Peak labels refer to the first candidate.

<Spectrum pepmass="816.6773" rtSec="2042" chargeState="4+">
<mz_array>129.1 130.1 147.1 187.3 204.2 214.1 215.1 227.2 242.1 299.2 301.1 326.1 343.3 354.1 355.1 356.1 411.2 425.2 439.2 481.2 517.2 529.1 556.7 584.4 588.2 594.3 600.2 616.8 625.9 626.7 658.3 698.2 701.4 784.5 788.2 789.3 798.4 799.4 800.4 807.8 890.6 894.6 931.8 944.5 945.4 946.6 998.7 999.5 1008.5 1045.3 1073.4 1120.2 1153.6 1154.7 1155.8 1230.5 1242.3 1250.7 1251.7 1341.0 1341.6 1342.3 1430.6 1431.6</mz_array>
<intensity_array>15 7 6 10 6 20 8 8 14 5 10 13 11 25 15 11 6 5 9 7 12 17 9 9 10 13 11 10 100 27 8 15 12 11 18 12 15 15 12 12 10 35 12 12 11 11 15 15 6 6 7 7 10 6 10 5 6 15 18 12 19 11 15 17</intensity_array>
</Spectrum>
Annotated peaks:
- y1-H2O, 129.1
- y1, 147.1
- a2, 214.1
- b2, 242.1
- b3-NH3, 326.1
- b3, 343.3
- b4-NH3, 439.2
- y5, 529.1
- b5, 584.4
- y12^2, 625.9
- y15^2, 784.5
- b18-H2O^2, 890.6
- y27^3, 894.6
- b20-H2O^2, 998.7
- y22^2, 1120.2
- y11, 1153.6
- y11 iso1, 1154.7
- y23^2, 1155.8
- y12, 1250.7
- y27^2, 1341.0
Shortlist:
1) QITLQPTTAAGERGSANTSEPPTANIKPTPSK - highly likely
Chemical formula: C138H231N41O50
Calculated mass: 3262.6793 Da
Precursor error: +0.2 ppm
Bonds covered: 10 of 31
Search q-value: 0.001
Measured neutral mass: 3262.680 Da
Order not fixed by the main ion series: Q1-I2, L4-Q5, P6-A9, G11-N17, T18-E20, P22-K27, P28-S31

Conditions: The sample material stems from Xenopus laevis. Streptavidin beads carrying biotinylated H3.3 tail peptides incubated with interphase or mitotic egg extracts, washed, on-bead trypsin/LysC digestion, C18 StageTip desalting; RSLCnano nanoLC coupled to an Orbitrap Fusion Tribrid; Sequest HF search (Proteome Discoverer). Sample conditions: material: egg extract; extract: biotinylated H3.3 N-terminal tail peptide pull-down, streptavidin beads. Digestion protease: trypsin. Fragmentation used: HCD. Expect fragment mass errors of up to 0.5 m/z.